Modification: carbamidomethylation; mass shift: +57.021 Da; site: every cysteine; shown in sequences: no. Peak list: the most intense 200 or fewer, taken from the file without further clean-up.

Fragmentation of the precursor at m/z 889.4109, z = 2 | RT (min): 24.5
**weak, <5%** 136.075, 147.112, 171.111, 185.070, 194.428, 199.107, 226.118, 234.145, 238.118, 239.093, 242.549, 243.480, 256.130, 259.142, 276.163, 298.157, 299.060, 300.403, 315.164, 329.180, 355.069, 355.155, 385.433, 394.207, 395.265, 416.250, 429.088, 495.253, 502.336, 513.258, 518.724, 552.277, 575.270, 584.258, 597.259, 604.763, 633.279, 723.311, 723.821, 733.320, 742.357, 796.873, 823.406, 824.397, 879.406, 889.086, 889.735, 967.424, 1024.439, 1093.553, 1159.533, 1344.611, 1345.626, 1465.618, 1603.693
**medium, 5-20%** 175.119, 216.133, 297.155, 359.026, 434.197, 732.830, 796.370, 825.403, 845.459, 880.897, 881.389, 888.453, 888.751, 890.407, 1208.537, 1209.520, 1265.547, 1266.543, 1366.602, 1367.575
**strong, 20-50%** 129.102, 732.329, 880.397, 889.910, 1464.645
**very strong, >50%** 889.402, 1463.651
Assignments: 175.119 y1+, 434.197 y4+, 597.259 y5+, 880.397 y7+, 967.424 y8+, 1024.439 y9+, 1208.537 y11+, 604.763 y11++, 1265.547 y12+, 633.279 y12++, 1366.602 y13+, 1463.651 y14+, 732.329 y14++, 796.370 y15++, 315.164 b3+, 513.258 b5+, 1344.611 b13+, 1603.693 b16+, 723.311 y14-H2O++, 297.155 b3-H2O+, 394.207 b4-H2O+, 495.253 b5-H2O+, 552.277 b6-H2O+, 889.402 precursor++, 171.111 internal-PT-CO, 199.107 internal-PT, 238.118 internal-PTG-H2O, 256.130 internal-PTG, 136.075 imm. Y, 298.157 b3-H2O+ isotope, 732.830 y14++ isotope, 796.873 y15++ isotope, 889.910 precursor++ isotope, 890.407 precursor++ 2nd isotope, 1266.543 y12+ isotope, 1345.626 b13+ isotope, 1464.645 y14+ isotope
Best match: AS(+27.99)KPTGPSGSPWYGSDR (tentative); else (+27.99)-ASKPTGPSGSPWYGSDR (speculative)
Localization is not certain.

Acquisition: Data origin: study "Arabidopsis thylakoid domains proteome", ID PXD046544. The sample under study is from Arabidopsis thaliana. Sample details: strain: Col-0; genotype: wild type; material: thylakoid grana fraction. The protease here was trypsin. The instrument was Q Exactive, and the fragmentation method was HCD.